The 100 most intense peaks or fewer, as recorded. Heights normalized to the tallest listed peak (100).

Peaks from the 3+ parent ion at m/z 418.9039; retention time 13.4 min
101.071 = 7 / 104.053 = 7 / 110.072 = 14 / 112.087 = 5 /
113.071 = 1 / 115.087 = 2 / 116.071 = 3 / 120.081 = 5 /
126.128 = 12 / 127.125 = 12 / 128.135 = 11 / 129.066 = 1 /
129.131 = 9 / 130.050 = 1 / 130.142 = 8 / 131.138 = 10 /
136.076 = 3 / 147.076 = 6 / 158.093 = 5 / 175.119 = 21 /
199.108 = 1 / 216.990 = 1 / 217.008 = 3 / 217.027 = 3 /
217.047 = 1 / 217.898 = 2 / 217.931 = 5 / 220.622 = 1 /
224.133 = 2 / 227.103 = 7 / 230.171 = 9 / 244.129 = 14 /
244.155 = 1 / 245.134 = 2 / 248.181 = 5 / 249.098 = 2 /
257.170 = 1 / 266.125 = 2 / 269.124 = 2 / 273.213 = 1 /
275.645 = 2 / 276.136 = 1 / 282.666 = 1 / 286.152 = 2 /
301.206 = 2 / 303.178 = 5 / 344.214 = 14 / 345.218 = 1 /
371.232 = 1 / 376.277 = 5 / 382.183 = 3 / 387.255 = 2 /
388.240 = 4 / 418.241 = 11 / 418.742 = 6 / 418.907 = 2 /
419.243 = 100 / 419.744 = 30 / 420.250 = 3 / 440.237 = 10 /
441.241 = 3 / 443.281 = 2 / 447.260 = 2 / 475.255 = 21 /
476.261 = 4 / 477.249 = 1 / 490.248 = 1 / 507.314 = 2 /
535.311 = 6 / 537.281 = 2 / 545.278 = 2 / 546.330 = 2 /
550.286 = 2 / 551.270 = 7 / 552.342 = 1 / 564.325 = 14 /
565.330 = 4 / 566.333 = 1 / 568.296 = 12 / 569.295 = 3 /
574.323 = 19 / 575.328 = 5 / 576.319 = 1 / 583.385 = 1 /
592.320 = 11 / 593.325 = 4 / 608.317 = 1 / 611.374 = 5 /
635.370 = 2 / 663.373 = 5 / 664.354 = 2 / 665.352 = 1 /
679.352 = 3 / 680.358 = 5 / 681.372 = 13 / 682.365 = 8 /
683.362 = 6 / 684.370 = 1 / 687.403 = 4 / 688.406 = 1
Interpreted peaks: {"475.255": "b2+", "175.119": "y1+", "574.323": "b3+", "344.214": "b1+", "110.072": "imm(H)", "127.125": "reporter", "568.296": "y4+", "126.128": "reporter", "128.135": "reporter", "440.237": "y3+", "131.138": "reporter", "129.131": "reporter", "230.171": "cleaved tag", "130.142": "reporter", "104.053": "imm(M)", "551.270": "y4-NH3+", "101.071": "imm(Q)", "158.093": "y1-NH3+", "303.178": "y2+", "112.087": "imm(R-NH3)", "575.328": "b3+ isotope", "687.403": "b4+", "476.261": "b2+ isotope", "569.295": "y4+ isotope", "441.241": "y3+ isotope", "447.260": "a2+", "664.354": "y5-NH3+", "286.152": "y2-NH3+", "550.286": "y4-H2O+", "266.125": "int QH", "418.907": "precursor+++", "546.330": "a3+", "220.622": "y3++", "688.406": "b4+ isotope", "345.218": "b1+ isotope", "276.136": "y4-NH3++", "665.352": "y5-NH3+ isotope"}
Possible identities: {"[TMT6plex]-NMVIQHQR": "secure, 99%"}
Molecular formula: C50[13C]4H92N17[15N]O14S; Precursor error: +2.6 ppm; Backbone bonds with an ion: 7 of 7; Order taken from the database: none

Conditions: Organism: Rattus norvegicus. Digestion: trypsin. Acquisition: HCD on Q Exactive HF.